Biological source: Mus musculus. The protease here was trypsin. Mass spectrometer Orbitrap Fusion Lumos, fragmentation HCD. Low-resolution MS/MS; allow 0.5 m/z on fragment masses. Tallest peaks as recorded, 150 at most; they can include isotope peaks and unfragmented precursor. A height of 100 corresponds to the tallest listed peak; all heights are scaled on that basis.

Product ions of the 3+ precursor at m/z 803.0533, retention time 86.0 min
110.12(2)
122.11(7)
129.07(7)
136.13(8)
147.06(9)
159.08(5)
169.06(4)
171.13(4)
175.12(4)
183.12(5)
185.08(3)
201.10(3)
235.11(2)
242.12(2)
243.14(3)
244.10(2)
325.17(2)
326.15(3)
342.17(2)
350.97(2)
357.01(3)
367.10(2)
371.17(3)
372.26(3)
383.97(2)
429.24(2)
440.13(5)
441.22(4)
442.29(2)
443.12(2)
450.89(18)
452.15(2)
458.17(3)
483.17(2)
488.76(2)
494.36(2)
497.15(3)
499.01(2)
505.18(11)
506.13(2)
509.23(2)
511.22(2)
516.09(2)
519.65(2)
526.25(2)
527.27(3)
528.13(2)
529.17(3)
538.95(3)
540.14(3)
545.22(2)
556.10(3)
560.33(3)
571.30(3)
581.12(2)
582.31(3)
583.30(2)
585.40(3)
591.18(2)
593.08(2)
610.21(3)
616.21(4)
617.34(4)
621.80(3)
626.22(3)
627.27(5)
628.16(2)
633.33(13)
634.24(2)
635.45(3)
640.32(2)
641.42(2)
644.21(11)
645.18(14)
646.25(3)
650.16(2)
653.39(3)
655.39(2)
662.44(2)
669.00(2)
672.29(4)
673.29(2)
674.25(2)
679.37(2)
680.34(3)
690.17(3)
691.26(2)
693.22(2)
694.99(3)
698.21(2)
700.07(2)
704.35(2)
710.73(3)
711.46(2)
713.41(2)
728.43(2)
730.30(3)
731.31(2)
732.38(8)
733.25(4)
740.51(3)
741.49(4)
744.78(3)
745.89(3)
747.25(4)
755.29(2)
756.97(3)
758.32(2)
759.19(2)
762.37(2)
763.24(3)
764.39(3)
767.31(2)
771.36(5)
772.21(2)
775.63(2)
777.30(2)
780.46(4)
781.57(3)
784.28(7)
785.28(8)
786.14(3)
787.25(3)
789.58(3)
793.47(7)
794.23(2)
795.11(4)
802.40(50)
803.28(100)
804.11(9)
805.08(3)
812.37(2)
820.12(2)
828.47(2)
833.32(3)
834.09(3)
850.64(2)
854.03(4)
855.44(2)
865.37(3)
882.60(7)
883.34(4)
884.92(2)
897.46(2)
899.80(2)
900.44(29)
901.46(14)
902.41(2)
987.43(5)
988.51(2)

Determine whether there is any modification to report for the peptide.
Yep: carbamidomethylation on C19.

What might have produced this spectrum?
1) NKNTWPLDNSYSSPAVQGC(+57.02)LR | 99%

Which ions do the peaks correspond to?
imm. W: 159.08
y1: 175.12
b2: 243.14
b6^2: 371.17
b4-H2O: 440.13
y8^2: 450.89
b4: 458.17
y4: 505.18
y4 M+1: 506.13
b5-H2O: 626.22
b5-NH3: 627.27
b5-NH3 M+1: 628.16
y5: 633.33
y5 M+1: 634.24
b5: 644.21
y6: 732.38
y6 M+1: 733.25
y14^2: 777.30
y15^2: 834.09
y16^2: 882.60
y8-NH3: 883.34
y8: 900.44
y8 M+1: 901.46
y9: 987.43
y9 M+1: 988.51

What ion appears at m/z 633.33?
That's y5 at m/z 633.33, in other words the last 5 residues (QGCLR), charge 1+.

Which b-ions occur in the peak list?
b2, b4, b5 and b6.

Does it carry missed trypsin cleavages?
Missed cleavage count: 1; located after K2.

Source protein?
Chromatin remodeling regulator CECR2 (Cecr2, E9Q2Z1), residues 1010 to 1030.